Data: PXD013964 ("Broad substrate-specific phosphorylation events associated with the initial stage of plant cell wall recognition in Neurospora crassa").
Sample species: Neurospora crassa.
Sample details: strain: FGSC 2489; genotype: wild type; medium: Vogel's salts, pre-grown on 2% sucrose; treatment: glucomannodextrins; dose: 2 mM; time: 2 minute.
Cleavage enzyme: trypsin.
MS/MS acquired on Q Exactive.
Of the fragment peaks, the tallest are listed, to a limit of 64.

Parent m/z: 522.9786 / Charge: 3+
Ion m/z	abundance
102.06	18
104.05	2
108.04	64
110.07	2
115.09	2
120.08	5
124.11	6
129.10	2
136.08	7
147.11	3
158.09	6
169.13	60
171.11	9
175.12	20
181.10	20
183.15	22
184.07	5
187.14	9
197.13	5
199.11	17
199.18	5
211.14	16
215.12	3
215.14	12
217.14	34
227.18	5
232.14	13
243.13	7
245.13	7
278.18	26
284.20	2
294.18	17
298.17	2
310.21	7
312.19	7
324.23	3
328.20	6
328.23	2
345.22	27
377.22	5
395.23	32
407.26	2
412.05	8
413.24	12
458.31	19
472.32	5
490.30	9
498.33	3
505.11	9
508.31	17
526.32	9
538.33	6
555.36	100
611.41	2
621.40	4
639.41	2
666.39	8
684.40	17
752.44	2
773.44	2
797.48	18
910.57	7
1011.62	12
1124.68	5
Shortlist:
* LMPTITILEPILGR (confidence 99%)
PTMs: none | Formula: C72H127N17O19S | Theoretical neutral mass: 1565.9215 Da | Error: -4.8 ppm | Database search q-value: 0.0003 | Source protein: DNA-directed RNA polymerases I and III subunit RPAC1 (NCU02533, Q7SHT0) | Species: Neurospora crassa | Observed mass: 1565.914 Da | Order not shown by the fragments: L1-M2, P3-I5
Fragment assignments: 175.12 (y1), 232.14 (y2), 345.22 (y3), 458.31 (y4), 555.36 (y5), 278.18 (y5^2+), 684.40 (y6), 797.48 (y7), 910.57 (y8), 1011.62 (y9), 245.13 (b2), 158.09 (y1-NH3), 215.12 (y2-NH3), 328.20 (y3-NH3), 666.39 (y6-H2O), 752.44 (b7-H2O), 217.14 (a2), 171.11 (internal LG), 181.10 (internal PT-H2O), 183.15 (internal PI-CO), 187.14 (internal TI-CO), 197.13 (internal TI-H2O), 199.11 (internal PT), 199.18 (internal IL-CO), 211.14 (internal PI), 215.14 (internal TI), 227.18 (internal IL), 243.13 (internal LE), 284.20 (internal ILG), 294.18 (internal PTI-H2O), 312.19 (internal PTI), 324.23 (internal PIL), 413.24 (internal PTIT), 526.32 (internal PTITI), 639.41 (internal PTITIL), 102.06 (immonium E), 104.05 (immonium M)